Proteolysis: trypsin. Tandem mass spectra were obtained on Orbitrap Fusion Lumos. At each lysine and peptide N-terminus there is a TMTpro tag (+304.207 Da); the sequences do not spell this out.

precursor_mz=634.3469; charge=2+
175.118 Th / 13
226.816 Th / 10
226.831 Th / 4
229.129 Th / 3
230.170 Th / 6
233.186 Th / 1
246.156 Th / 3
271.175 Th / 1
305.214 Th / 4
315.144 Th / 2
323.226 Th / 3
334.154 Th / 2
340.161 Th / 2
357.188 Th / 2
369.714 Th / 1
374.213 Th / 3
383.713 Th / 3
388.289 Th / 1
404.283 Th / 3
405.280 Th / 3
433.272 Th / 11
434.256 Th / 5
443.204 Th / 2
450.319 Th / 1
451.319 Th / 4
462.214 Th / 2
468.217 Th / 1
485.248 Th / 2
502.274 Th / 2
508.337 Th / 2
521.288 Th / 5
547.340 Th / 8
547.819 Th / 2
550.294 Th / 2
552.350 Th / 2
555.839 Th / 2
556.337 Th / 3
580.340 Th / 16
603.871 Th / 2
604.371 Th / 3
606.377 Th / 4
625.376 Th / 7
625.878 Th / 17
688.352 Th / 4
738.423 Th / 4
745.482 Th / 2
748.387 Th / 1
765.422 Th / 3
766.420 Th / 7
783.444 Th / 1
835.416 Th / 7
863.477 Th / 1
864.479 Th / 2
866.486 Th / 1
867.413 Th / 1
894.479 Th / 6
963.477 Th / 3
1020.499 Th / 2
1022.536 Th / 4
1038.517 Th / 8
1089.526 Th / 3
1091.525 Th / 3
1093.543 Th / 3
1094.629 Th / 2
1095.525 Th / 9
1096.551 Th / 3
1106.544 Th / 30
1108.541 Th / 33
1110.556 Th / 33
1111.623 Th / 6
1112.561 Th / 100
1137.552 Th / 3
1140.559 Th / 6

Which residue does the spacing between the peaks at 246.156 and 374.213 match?
Gap 128.057: glutamine (Q), residue mass 128.059.

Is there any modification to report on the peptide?
No modification to report.

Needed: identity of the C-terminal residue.
Arginine [R].

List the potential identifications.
{"QFWQQAR": "secure"}

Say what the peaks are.
b2 = 580.340, y1 = 175.118, b1 = 433.272, y6 = 835.416, b3 = 766.420, b4 = 894.479, intact tag = 305.214, y5 = 688.352, b5 = 1022.536, a3 = 738.423, a1 = 405.280, y3 = 374.213, y2 = 246.156, y2-NH3 = 229.129, y3-NH3 = 357.188, y4-NH3 = 485.248, a2 = 552.350, y4 = 502.274, a4 = 866.486

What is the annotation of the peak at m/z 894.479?
The signal at m/z 894.479 is annotated b4: the first 4 residues (QFWQ), charge 1+.

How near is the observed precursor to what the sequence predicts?
Calc. m/z 634.3470, error -0.1 ppm.

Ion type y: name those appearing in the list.
y1, y2, y3, y4, y5 and y6.

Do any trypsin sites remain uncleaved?
None.